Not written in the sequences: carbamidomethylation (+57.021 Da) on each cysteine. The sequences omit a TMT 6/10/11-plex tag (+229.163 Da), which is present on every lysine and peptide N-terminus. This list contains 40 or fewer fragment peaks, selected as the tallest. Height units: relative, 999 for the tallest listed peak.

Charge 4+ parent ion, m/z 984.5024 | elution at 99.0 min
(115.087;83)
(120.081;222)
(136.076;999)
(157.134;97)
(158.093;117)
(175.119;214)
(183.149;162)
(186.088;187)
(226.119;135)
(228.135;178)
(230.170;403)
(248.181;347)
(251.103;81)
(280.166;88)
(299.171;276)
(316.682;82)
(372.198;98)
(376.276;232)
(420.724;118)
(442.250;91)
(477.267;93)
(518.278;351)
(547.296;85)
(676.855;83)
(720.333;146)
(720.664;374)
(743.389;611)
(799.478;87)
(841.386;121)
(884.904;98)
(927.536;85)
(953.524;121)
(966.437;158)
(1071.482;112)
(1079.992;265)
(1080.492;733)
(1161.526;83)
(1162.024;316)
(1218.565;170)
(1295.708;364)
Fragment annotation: immonium F = 120.081; immonium Y = 136.076; y1-NH3 = 158.093; y1 = 175.119; tag ion = 230.170; b3 = 518.278; b5 = 743.389; y7 = 799.478; y8 = 927.536; b7 = 953.524; y12 = 1295.708
Call: SSNPQPISASTAAAFTAAFQQGNYPAAEQALQQALR
Probability: 60%

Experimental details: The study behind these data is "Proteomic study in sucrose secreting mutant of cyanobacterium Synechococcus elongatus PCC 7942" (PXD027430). Source species: Synechococcus elongatus PCC 7942 = FACHB-805. Protein pellets digested with trypsin in ammonium bicarbonate/trifluoroethanol after TCEP/iodoacetamide; C18 StageTip cleanup; TMT labelling, pooled, SepPak cleanup; nanoLC C18 125 min gradient; Q Exactive HF-X, top-10 HCD. Conditions of this sample: strain: PCC 7942. Protein digestion was performed with trypsin.